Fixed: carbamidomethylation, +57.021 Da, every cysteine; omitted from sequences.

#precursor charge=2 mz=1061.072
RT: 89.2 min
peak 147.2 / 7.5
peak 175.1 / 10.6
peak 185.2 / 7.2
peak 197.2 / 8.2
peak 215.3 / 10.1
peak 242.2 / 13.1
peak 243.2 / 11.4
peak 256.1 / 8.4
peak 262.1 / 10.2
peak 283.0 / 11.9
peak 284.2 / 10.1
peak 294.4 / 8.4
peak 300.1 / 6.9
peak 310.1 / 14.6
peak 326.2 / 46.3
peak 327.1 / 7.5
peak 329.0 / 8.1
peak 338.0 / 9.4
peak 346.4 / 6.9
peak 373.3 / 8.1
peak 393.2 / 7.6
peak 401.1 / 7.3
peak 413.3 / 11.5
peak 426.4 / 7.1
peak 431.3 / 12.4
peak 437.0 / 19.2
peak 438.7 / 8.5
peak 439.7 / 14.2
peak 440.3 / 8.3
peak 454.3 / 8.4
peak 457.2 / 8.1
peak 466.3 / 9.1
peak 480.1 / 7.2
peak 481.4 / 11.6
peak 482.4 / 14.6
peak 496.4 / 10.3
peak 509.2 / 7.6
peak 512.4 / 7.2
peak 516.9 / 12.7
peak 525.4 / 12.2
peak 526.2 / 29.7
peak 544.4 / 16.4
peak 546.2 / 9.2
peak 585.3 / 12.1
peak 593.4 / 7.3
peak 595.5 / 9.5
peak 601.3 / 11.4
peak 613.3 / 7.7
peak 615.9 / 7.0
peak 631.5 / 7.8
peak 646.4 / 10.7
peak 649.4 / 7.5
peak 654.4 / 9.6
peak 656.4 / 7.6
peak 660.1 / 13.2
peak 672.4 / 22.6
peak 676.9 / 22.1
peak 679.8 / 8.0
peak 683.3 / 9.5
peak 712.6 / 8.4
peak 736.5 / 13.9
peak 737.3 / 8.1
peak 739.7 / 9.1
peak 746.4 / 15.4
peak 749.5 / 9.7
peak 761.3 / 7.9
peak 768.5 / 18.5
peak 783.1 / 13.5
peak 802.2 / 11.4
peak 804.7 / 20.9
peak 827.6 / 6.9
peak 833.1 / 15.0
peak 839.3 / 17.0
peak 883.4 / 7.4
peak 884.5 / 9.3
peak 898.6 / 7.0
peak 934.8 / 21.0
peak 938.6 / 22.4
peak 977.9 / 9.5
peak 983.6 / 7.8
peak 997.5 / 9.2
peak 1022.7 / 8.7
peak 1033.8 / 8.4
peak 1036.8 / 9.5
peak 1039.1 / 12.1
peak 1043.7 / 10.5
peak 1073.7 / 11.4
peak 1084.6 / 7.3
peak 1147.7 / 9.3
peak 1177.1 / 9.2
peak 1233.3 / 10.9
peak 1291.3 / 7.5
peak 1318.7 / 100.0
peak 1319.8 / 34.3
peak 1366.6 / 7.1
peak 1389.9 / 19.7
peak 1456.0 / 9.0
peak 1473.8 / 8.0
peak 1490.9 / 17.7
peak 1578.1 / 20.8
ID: ELTLSSTAPALVYEEGSLIK
Certainty: very strong
Modifications: none; Elemental formula: C95H157N21O33; Monoisotopic mass: 2120.1253 Da; Intensity explained: 30%; Organism: Methylorubrum extorquens; Observed mass: 2120.129 Da; Order taken from the database: E1-L4, P9-L11, Y13-E14, E15-S17
Annotated peaks:
m/z 147.2: y1
m/z 215.3: a2
m/z 242.2: y2-H2O
m/z 326.2: b3-H2O
m/z 373.3: y3
m/z 544.4: b5
m/z 613.3: b6-H2O
m/z 631.5: b6
m/z 646.4: y6
m/z 660.1: y12²⁺
m/z 833.1: y16²⁺
m/z 938.6: y8
m/z 1084.6: b11
m/z 1318.7: y12
m/z 1319.8: y12 13C
m/z 1389.9: y13
m/z 1490.9: y14
m/z 1578.1: y15

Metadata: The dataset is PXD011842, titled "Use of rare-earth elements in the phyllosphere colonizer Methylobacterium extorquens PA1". The sample material stems from Methylorubrum extorquens PA1. Sample details: strain: PA1; material: bacterial cells. Protease used: trypsin. The spectra come from Orbitrap Fusion, and fragmentation was by HCD. Fragment m/z values are accurate only to about 0.5.